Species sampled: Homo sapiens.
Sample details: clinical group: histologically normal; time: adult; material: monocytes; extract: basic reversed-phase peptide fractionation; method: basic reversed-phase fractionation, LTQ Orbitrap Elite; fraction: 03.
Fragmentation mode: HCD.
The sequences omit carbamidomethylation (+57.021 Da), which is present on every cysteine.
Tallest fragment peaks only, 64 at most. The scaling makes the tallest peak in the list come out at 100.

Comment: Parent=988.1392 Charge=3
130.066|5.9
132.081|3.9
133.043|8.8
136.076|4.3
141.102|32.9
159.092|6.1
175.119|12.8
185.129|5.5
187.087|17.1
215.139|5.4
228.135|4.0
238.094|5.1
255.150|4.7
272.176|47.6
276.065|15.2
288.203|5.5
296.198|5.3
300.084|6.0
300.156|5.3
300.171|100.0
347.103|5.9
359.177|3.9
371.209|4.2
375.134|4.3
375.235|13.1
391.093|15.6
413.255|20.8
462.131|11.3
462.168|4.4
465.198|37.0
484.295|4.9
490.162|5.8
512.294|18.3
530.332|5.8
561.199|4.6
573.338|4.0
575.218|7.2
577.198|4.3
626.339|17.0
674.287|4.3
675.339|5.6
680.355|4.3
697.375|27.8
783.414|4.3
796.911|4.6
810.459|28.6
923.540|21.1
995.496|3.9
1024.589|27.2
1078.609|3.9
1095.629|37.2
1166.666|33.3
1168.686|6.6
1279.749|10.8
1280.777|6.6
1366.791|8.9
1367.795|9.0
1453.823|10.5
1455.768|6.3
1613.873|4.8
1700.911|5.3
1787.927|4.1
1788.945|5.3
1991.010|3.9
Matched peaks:
y1 175.119
y2 288.203
y3 375.235
y4 512.294
y5 626.339
y6 697.375
y7 810.459
y8 923.540
y9 1024.589
y10 1095.629
y11 1166.666
y12 1279.749
y13 1366.791
y14 1453.823
y19²⁺ 995.496
b2 300.171
b3 413.255
b4 484.295
y6-NH3 680.355
y10-NH3 1078.609
a2 272.176
internal LA 185.129
internal TL 215.139
internal DC 276.065
internal LAD 300.156
internal ADC 347.103
internal WLA 371.209
internal CDV 375.134
internal DCD 391.093
internal ADCD 462.131
internal CDVS 462.168
internal DCDV 490.162
imm(C(cam)) 133.043
imm(W) 159.092
y13 M+1 1367.795
Ranked matches:
- LWLADCDVSDSSCSSLAATLLANHSLR (very strong, 99%)
Modified residues: only the fixed ones
Chemical formula: C124H200N36O44S2
Precursor mass error: -0.1 ppm
Source protein: Ribonuclease inhibitor (RNH1, P13489)
Precursor neutral mass: 2961.396 Da
Order not fixed by the main ion series: L1-W2, D5-V8, S9-C13